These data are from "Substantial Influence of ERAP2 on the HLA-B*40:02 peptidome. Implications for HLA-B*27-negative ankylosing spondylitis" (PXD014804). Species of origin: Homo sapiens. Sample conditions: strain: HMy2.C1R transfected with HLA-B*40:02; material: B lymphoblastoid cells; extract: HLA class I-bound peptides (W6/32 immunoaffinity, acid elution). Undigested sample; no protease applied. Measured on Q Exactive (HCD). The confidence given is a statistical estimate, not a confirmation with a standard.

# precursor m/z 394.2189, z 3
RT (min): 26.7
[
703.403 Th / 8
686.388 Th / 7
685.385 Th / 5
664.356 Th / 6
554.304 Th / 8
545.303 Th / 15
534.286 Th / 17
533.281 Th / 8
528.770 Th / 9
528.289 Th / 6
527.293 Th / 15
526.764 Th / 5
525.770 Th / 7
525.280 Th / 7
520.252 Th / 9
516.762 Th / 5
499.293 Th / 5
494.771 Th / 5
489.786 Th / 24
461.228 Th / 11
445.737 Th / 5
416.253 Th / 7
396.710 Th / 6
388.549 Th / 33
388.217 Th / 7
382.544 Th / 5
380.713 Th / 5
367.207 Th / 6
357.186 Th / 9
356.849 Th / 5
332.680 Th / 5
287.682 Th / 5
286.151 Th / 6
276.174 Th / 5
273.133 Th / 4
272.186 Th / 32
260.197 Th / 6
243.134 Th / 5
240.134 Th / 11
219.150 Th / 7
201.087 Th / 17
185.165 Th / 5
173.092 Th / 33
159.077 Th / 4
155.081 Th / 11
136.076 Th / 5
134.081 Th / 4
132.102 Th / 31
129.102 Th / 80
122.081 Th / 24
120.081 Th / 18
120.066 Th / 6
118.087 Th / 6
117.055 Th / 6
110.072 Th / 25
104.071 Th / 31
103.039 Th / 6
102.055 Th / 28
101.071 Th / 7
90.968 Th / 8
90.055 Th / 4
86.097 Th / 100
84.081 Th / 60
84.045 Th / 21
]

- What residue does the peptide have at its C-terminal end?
  The residue is leucine or isoleucine (L/I).

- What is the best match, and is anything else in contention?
  REALGHQEKL 99%

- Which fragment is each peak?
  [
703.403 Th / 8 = ?
686.388 Th / 7 = ?
685.385 Th / 5 = ?
664.356 Th / 6 = b6
554.304 Th / 8 = ?
545.303 Th / 15 = ?
534.286 Th / 17 = ?
533.281 Th / 8 = ?
528.770 Th / 9 = ?
528.289 Th / 6 = ?
527.293 Th / 15 = b5
526.764 Th / 5 = ?
525.770 Th / 7 = ?
525.280 Th / 7 = b9++
520.252 Th / 9 = ?
516.762 Th / 5 = b9-NH3++
499.293 Th / 5 = y4-H2O
494.771 Th / 5 = ?
489.786 Th / 24 = ?
461.228 Th / 11 = b8++
445.737 Th / 5 = ?
416.253 Th / 7 = ?
396.710 Th / 6 = b7++
388.549 Th / 33 = parent-NH3+++
388.217 Th / 7 = parent-H2O+++
382.544 Th / 5 = ?
380.713 Th / 5 = ?
367.207 Th / 6 = ?
357.186 Th / 9 = b3
356.849 Th / 5 = ?
332.680 Th / 5 = b6++
287.682 Th / 5 = ?
286.151 Th / 6 = b2
276.174 Th / 5 = ?
273.133 Th / 4 = ?
272.186 Th / 32 = ?
260.197 Th / 6 = y2
243.134 Th / 5 = ?
240.134 Th / 11 = ?
219.150 Th / 7 = ?
201.087 Th / 17 = ?
185.165 Th / 5 = ?
173.092 Th / 33 = ?
159.077 Th / 4 = ?
155.081 Th / 11 = ?
136.076 Th / 5 = ?
134.081 Th / 4 = ?
132.102 Th / 31 = y1
129.102 Th / 80 = ?
122.081 Th / 24 = ?
120.081 Th / 18 = ?
120.066 Th / 6 = ?
118.087 Th / 6 = ?
117.055 Th / 6 = ?
110.072 Th / 25 = Imm-H
104.071 Th / 31 = ?
103.039 Th / 6 = ?
102.055 Th / 28 = Imm-E
101.071 Th / 7 = Imm-Q
90.968 Th / 8 = ?
90.055 Th / 4 = ?
86.097 Th / 100 = Imm-L/I
84.081 Th / 60 = Imm-K-NH3
84.045 Th / 21 = Imm-E-H2O
]

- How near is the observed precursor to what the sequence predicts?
  The deviation from the calculated m/z of 394.2193 is -1.0 ppm.

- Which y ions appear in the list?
  y1 and y2.

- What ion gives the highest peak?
  The signal at m/z 86.097 is annotated Imm-L/I: the immonium ion of leucine or isoleucine.